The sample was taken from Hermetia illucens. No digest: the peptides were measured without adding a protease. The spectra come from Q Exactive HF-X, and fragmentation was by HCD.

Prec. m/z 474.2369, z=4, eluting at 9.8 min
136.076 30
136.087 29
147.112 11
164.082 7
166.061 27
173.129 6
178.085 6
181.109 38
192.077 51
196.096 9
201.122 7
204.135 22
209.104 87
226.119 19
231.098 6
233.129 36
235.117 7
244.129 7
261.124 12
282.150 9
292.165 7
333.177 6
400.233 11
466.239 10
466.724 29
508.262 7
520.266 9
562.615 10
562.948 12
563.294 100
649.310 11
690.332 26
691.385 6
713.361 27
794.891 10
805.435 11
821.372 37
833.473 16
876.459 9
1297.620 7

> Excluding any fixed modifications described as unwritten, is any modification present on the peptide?
No.

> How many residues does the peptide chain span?
15 amino acid residues.

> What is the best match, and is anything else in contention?
1. AHPYKEEYANKPQRY	99%

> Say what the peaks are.
563.29 [y4], 209.10 [b2], 181.11 [a2], 233.13 [PY-CO internal], 136.08 [immonium Y], 713.36 [y11^2], 226.12 [PQ internal], 261.12 [PY internal], 562.95 [y13^3 iso1], 649.31 [y10^2], 805.44 [y6], 794.89 [y12^2], 562.62 [y13^3], 466.24 [y3], 520.27 [y8^2], 282.15 [y4^2], 876.46 [y7], 1297.62 [y10], 292.17 [YK internal], 235.12 [b4^2], 691.39 [y5]

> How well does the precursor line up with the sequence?
Calc. m/z 474.2365, error +0.8 ppm.